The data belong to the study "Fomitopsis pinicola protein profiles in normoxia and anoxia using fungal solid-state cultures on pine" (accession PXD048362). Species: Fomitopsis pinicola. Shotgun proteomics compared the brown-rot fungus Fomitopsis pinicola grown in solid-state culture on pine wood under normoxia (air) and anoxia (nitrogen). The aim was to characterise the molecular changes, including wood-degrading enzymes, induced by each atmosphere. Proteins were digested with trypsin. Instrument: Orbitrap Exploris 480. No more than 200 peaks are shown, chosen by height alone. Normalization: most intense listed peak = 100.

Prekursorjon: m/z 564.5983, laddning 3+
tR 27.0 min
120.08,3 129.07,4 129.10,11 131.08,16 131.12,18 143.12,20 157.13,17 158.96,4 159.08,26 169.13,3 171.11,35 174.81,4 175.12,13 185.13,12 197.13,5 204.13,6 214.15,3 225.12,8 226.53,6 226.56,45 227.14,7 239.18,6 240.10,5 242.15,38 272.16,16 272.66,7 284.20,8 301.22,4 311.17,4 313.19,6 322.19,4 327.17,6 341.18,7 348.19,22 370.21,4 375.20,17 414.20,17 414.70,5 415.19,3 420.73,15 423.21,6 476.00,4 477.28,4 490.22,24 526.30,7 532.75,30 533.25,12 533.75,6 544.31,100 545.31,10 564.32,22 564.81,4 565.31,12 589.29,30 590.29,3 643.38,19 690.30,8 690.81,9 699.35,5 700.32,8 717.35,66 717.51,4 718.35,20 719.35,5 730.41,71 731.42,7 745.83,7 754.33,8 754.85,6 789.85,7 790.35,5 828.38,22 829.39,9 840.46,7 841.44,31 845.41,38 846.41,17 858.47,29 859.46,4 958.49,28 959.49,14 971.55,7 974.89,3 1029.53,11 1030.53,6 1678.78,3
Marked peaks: 120.08 is imm. F, 157.13 is a2, 175.12 is y1, 185.13 is b2, 313.19 is b3, 322.19 is y2, 532.75 is y8++, 533.25 is y8++ iso1, 533.75 is y8++ iso2, 690.30 is y11++, 690.81 is y11++ iso1, 745.83 is y12-NH3++, 754.33 is y12++, 789.85 is y13++, 790.35 is y13++ iso1
Ranked matches:
- LAQAEDPARC[+57.0215]EEFR (prob. 90%)
Elemental formula: C70H110N22O25S | Monoisotopic mass: 1690.7733 Da | Share of listed intensity explained: 12% | Bond coverage: 6 of 13 | From protein: DUF2264 domain-containing protein (FOMPIDRAFT_1061956, S8E1K3) | Observed mass: 1690.773 Da